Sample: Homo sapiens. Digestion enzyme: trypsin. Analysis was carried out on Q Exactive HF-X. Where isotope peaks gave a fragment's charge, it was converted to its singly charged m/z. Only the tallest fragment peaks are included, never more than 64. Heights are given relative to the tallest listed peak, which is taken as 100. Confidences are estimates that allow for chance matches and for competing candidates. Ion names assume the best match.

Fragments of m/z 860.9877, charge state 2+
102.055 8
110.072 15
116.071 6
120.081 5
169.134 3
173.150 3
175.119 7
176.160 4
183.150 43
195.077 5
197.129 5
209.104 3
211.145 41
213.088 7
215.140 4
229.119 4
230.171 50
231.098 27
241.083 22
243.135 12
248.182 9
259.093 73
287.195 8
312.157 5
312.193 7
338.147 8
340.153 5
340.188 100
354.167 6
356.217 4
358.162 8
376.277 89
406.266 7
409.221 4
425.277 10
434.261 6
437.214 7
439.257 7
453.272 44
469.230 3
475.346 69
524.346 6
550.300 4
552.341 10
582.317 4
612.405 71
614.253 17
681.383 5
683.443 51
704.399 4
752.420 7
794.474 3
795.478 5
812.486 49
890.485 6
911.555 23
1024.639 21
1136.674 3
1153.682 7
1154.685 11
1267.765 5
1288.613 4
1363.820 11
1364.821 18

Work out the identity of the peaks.
int. PLE: 340.188
y1: 376.277
b2: 259.093
y3: 612.405
y2: 475.346
y4: 683.443
intact tag: 230.171
y5: 812.486
int. PLEL: 453.272
int. PL-CO: 183.150
int. PL: 211.145
a2: 231.098
y6: 911.555
b2-H2O: 241.083
y7: 1024.639
y10 13C: 1364.821
imm. H: 110.072
int. LE: 243.135
y10: 1363.820
int. PLELV: 552.341
int. EAH: 338.147
b3: 358.162
a1: 102.055
int. EVPL: 439.257
y8: 1153.682
int. VEAH: 437.214
b3-H2O: 340.153
int. PLELVE: 681.383
int. VP: 197.129
int. LE-CO: 215.140
int. LEL: 356.217
int. EV: 229.119
y5-H2O: 794.474
int. AH: 209.104
int. VP-CO: 169.134

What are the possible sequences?
EEVPLELVEAHVK(+229.16)
Assignment confidence: 99%

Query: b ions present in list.
b2 and b3.

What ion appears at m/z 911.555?
The peak at m/z 911.555 is assigned to y6, which represents the last 6 residues (VEAHVK), charge 1+.

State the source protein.
SWI/SNF complex subunit SMARCC1 (SMARCC1, Q92922), residues 727 to 739.